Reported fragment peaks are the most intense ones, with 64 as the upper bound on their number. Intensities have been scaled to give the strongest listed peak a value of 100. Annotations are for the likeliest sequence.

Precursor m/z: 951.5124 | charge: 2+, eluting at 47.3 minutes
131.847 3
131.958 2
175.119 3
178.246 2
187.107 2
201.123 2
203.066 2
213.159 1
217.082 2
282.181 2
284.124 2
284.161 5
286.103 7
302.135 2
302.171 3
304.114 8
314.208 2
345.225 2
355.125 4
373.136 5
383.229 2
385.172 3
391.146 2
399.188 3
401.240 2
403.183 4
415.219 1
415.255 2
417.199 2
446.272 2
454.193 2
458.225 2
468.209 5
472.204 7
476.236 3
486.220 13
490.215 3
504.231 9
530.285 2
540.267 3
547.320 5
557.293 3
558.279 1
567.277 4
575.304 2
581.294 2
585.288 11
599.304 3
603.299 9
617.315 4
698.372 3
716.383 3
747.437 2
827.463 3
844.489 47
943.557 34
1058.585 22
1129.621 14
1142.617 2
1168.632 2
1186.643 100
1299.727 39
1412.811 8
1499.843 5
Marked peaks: 175.119 (y1), 345.225 (y3), 446.272 (y4), 547.320 (y5), 747.437 (y7), 844.489 (y8), 943.557 (y9), 1058.585 (y10), 1129.621 (y11), 1186.643 (y12), 1299.727 (y13), 1412.811 (y14), 1499.843 (y15), 187.107 (b2), 302.135 (b3), 403.183 (b4), 490.215 (b5), 603.299 (b6), 716.383 (b7), 827.463 (y8-17), 1168.632 (y12-18), 284.124 (b3-18), 385.172 (b4-18), 472.204 (b5-18), 585.288 (b6-18), 698.372 (b7-18), 575.304 (a6), 201.123 (int. SL), 203.066 (int. SD), 217.082 (int. DT), 284.161 (int. VPS), 286.103 (int. SDT-18), 302.171 (int. TSL), 304.114 (int. SDT), 314.208 (int. SLI), 391.146 (int. SDTS), 399.188 (int. DVPS), 415.255 (int. TSLI), 417.199 (int. DTSL), 557.293 (int. PSITTG)
Best candidate: VSDTSLIGADVPSITTGLR, high
Modified residues: none
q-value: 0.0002
Cleavage: one end was not made by the enzyme

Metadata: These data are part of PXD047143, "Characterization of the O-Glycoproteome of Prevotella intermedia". Taxonomy: Prevotella intermedia ATCC 25611 = DSM 20706. Cleaved with trypsin. Acquisition details: instrument Orbitrap Fusion Lumos, fragmentation HCD.